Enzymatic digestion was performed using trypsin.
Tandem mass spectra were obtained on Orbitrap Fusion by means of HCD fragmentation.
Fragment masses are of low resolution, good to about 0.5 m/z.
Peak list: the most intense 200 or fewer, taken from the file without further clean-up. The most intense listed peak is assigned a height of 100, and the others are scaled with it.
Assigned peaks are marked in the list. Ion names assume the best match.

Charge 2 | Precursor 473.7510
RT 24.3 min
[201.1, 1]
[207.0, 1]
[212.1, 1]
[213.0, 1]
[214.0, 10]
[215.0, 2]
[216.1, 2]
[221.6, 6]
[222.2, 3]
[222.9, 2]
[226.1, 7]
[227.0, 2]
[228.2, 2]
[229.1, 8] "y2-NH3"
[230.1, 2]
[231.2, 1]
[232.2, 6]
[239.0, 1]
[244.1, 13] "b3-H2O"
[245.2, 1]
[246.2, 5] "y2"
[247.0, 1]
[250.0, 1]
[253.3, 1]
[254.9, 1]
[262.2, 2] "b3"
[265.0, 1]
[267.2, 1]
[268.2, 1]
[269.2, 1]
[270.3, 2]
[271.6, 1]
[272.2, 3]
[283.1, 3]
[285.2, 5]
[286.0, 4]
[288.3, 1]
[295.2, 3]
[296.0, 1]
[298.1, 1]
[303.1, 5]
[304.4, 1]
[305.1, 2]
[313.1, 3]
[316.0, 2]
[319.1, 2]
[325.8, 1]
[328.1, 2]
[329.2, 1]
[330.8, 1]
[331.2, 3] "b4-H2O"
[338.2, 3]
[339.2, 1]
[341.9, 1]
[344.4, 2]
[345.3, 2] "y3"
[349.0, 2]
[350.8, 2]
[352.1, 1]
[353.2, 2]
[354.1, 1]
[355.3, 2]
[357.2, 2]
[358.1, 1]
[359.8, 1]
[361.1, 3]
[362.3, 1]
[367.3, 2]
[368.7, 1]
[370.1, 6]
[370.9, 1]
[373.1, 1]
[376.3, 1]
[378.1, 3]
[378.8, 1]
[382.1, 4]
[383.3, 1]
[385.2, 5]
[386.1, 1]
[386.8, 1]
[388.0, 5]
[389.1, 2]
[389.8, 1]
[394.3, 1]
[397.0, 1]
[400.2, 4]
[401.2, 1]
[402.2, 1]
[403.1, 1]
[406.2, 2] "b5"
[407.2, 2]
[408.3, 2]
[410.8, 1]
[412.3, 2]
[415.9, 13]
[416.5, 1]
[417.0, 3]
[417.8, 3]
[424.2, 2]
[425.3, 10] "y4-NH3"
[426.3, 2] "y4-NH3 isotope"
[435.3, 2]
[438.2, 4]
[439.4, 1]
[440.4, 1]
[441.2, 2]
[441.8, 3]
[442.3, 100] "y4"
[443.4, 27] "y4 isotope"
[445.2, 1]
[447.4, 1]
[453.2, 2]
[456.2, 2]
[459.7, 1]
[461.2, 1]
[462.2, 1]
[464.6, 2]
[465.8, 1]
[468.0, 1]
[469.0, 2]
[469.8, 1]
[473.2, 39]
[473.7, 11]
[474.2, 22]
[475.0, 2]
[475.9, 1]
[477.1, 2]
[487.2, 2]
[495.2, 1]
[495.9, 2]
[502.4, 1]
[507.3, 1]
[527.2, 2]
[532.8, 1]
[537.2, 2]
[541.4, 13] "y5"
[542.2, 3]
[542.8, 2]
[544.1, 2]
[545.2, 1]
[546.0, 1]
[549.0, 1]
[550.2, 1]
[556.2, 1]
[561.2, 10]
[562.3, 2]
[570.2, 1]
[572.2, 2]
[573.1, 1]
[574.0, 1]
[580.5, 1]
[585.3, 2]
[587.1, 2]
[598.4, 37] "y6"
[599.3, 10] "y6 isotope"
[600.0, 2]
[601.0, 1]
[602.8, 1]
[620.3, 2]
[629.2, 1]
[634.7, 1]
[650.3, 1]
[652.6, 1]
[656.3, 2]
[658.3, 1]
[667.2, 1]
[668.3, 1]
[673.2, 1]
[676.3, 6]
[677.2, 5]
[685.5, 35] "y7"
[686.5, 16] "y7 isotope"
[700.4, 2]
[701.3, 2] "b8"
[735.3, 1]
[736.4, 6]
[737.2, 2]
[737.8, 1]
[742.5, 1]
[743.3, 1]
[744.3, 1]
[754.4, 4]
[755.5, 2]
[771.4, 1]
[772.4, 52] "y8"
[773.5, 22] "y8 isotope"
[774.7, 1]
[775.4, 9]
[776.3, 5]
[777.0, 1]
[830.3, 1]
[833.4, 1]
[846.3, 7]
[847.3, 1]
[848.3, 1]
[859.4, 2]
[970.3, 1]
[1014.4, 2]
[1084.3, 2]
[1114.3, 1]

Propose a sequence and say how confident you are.
SSSSGVPVAR
Match probability: 0.99
Next best: n/a

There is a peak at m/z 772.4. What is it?
m/z 772.4 = y8; the last 8 residues (SSGVPVAR), charge 1+.

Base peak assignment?
m/z 442.3 is y4: the last 4 residues (PVAR), charge 1+.